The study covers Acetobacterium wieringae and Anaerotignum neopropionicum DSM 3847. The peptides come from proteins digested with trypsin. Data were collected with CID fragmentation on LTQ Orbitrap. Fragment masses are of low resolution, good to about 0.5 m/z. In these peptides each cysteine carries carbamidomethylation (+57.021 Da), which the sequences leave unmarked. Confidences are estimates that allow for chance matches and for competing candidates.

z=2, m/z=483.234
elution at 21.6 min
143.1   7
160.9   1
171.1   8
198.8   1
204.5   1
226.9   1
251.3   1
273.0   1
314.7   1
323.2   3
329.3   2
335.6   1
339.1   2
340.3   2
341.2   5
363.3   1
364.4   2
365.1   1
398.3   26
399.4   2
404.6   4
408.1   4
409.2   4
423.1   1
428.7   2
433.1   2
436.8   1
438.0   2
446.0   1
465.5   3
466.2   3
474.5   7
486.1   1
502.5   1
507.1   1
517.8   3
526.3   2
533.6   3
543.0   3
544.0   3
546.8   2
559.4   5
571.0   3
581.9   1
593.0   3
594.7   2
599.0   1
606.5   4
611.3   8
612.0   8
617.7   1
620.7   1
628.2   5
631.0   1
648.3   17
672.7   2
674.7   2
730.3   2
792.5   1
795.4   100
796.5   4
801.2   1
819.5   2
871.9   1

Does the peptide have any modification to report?
Nope.

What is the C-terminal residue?
That is lysine (K).

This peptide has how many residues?
Peptide length = 9 residues.

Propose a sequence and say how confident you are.
GIFDEDAAK (confidence 98%)

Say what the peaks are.
143.1 [a2]; 171.1 [b2]; 398.3 [y7^2+]; 648.3 [y6]; 795.4 [y7]; 796.5 [y7 iso1]; 819.5 [b8]

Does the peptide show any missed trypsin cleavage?
The peptide contains none.